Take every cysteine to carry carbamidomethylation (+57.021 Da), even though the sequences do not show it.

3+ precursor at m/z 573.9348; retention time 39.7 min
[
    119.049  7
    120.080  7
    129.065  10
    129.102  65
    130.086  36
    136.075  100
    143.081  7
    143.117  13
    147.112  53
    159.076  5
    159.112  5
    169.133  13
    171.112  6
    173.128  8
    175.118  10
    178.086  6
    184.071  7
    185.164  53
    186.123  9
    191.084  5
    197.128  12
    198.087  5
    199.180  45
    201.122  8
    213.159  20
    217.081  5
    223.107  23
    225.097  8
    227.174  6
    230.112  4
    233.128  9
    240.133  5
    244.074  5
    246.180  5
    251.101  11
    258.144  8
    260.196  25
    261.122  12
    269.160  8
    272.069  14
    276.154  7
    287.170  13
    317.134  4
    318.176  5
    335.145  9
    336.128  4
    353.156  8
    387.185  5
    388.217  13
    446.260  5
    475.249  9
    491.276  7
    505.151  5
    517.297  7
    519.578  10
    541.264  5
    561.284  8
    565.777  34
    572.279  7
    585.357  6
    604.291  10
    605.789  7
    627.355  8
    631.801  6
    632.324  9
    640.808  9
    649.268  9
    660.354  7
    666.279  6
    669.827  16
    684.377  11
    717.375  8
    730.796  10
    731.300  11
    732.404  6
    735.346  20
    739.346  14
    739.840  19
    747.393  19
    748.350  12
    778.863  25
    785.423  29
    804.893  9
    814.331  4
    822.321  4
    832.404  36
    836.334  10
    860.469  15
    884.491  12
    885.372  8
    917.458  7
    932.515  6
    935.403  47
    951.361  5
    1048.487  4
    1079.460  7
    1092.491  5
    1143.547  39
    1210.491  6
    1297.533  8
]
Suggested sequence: YSMKEDRYEEEIK - 0.99
Mods: none
Formula: C74H114N18O27S
Error: +0.2 ppm
Intensity explained: 31%
Backbone bonds with an ion: 7 of 12
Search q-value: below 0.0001
Protein: Tropomyosin alpha-3 chain-like (LOC115581997, A0A671UX99)
Protein's organism: Sparus aurata
Order not shown by the fragments: K4-E5, D6-E10
Assignments: 129.102 = y1-18, 130.086 = y1-17, 136.075 = imm(Y), 147.112 = y1, 223.107 = a2, 251.101 = b2, 260.196 = y2, 519.578 = y12^3, 541.264 = y8^2, 666.279 = b10^2, 669.827 = y10^2, 730.796 = b11^2, 731.300 = b11^2+i, 735.346 = y11^2, 778.863 = y12^2
Apparently also in the isolation window: LIQSHPEAVDDIQEK, 3+, precursor 574.63. Ions: 227.174 = b2, 276.154 = y2, 517.297 = y4, 632.324 = y5, 917.458 = y8, 1143.547 = y10

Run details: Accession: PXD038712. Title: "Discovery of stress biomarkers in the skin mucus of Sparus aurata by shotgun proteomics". This sample is of Sparus aurata origin. Conditions of this sample: material: skin mucus; treatment: hypoxia. Digestion was done with trypsin. MS used: Q Exactive.